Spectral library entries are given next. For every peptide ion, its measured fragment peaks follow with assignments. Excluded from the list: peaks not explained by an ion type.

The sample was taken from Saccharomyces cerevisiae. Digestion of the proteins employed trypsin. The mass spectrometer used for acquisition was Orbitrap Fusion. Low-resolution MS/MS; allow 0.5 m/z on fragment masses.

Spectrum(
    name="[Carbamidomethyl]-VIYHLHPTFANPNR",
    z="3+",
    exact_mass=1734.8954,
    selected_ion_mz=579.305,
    peakList={242.23: (33, "a(2)"), 270.20: (15, "b(2)"), 386.36: (4, "y(3)"), 433.23: (4, "b(3)"), 458.90: (22, "y(8)++"), 510.01: (4, "b(8)++"), 570.41: (14, "b(4)"), 571.37: (11, "y(5)"), 573.52: (14, "prec-H2O+++"), 652.50: (9, "y(11)++"), 718.42: (8, "y(6)"), 734.12: (100, "y(12)++"), 790.61: (10, "y(13)++"), 792.49: (5, "a(6)"), 820.51: (22, "b(6)"), 821.56: (8, "b(6) isotope"), 916.62: (8, "y(8)"), 917.57: (6, "b(7)")}
)
P(correct): 0.90